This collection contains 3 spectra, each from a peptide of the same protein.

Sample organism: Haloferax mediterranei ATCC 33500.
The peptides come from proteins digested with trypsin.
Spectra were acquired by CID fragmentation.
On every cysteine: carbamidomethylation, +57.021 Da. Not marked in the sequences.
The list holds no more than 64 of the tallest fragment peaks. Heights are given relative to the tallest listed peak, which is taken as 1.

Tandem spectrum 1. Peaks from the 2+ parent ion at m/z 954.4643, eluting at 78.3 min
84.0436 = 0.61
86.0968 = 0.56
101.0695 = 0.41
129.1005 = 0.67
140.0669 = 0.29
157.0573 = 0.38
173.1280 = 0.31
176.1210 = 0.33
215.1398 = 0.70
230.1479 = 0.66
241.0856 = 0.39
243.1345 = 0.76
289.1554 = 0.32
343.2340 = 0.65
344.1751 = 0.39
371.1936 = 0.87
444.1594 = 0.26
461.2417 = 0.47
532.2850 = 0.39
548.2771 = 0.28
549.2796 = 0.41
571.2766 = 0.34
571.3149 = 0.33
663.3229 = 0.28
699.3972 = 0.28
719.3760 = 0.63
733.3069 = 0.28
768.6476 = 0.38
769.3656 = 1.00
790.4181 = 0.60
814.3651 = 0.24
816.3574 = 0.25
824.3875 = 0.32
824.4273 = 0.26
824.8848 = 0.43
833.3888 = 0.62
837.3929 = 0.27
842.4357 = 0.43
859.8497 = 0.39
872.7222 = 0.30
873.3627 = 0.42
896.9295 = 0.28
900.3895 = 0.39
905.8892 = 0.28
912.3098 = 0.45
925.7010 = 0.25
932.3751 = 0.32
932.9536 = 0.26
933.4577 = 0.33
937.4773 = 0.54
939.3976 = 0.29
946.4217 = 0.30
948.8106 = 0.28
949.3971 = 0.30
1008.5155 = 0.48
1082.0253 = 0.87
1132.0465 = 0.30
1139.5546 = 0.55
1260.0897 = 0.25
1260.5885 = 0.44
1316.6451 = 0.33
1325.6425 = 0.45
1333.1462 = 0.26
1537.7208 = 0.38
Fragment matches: 461.2417 y(4), 548.2771 y(5), 719.3760 y(6), 790.4181 y(7), 937.4773 y(8), 1008.5155 y(9), 1139.5546 y(10), 1325.6425 y(11), 663.3229 y(11)++, 1537.7208 y(13), 833.3888 y(14)++, 243.1345 b(2), 371.1936 b(3), 769.3656 b(6), 900.3895 b(7), 824.3875 y(14)-H2O++, 824.8848 y(14)-NH3++, 215.1398 a(2), 84.0436 immonium E-H2O, 86.0968 immonium L/I, 101.0695 immonium Q
Proposed sequence: IEQPDWMAFAK[Carbamyl]SGQTR (confidence 90%)

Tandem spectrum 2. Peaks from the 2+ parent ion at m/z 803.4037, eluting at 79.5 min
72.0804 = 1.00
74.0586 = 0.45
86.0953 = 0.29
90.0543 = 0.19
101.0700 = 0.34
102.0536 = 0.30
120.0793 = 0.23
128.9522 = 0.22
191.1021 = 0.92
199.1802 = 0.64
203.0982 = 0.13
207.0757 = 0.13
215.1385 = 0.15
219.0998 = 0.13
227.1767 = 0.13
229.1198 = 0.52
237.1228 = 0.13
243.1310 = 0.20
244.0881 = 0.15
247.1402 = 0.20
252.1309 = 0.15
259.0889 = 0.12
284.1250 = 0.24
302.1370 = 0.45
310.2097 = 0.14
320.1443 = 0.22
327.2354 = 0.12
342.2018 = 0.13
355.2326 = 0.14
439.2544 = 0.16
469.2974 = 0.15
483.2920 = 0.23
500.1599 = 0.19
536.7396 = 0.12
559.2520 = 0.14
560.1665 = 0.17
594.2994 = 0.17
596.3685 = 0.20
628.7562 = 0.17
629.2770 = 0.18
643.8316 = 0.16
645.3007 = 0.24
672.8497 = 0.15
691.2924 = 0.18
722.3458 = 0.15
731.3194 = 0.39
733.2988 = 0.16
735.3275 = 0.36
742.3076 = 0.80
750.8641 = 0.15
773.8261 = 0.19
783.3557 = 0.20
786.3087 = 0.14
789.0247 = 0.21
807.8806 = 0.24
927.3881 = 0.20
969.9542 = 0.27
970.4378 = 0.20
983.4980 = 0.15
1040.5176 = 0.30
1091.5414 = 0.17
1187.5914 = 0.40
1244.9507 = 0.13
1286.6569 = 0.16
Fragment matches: 90.0543 y(1), 191.1021 y(2), 320.1443 y(3), 227.1767 b(2), 355.2326 b(3), 483.2920 b(4), 596.3685 b(5), 983.4980 b(8), 1040.5176 b(9), 1187.5914 b(10), 1286.6569 b(11), 302.1370 y(3)-H2O, 199.1802 a(2), 327.2354 a(3), 72.0804 immonium V, 74.0586 immonium T, 86.0953 immonium L/I, 101.0700 immonium Q, 102.0536 immonium E, 120.0793 immonium F
Proposed sequence: LLQQLEEEGFVETA (confidence 99%)

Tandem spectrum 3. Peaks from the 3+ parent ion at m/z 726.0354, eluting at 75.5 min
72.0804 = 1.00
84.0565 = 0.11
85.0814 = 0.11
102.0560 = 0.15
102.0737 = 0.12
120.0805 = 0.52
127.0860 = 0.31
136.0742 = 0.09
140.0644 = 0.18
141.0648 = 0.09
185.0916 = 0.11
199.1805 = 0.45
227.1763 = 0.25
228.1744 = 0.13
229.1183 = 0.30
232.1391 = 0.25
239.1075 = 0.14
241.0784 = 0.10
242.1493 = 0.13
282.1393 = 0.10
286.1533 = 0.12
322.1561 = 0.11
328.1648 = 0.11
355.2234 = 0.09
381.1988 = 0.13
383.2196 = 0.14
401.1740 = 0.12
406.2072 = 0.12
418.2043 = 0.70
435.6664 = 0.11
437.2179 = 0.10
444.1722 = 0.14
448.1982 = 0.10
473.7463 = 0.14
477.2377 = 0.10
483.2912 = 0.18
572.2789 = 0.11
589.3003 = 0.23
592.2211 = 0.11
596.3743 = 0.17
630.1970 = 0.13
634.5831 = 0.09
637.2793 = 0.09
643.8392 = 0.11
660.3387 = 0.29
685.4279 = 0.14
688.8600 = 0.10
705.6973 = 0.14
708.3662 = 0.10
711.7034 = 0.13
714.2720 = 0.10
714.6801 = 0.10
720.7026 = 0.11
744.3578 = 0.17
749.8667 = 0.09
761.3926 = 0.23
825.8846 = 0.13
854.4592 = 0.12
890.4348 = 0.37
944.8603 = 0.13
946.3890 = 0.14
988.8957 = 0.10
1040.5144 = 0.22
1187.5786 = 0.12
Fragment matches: 232.1391 y(2), 418.2043 y(4), 589.3003 y(5), 660.3387 y(6), 761.3926 y(7), 381.1988 y(7)++, 890.4348 y(8), 227.1763 b(2), 483.2912 b(4), 596.3743 b(5), 854.4592 b(7), 1040.5144 b(9), 1187.5786 b(10), 401.1740 y(4)-NH3, 572.2789 y(5)-NH3, 286.1533 y(5)-H2O++, 322.1561 y(6)-NH3++, 744.3578 y(7)-NH3, 199.1805 a(2), 229.1183 int VE, 242.1493 int LQ, 72.0804 immonium V, 102.0560 immonium E, 120.0805 immonium F
Proposed sequence: LLQQLEEEGFVETAK[Carbamyl]GEGR (confidence 90%)

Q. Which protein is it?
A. Small ribosomal subunit protein eS19 (rps19R, I3R5X7).

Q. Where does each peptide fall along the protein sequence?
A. IEQPDWMAFAKSGQTR (24-39), LLQQLEEEGFVETA (103-116), LLQQLEEEGFVETAKGEGR (103-121).

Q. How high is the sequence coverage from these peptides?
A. Out of 151 residues, 35; that is 23%.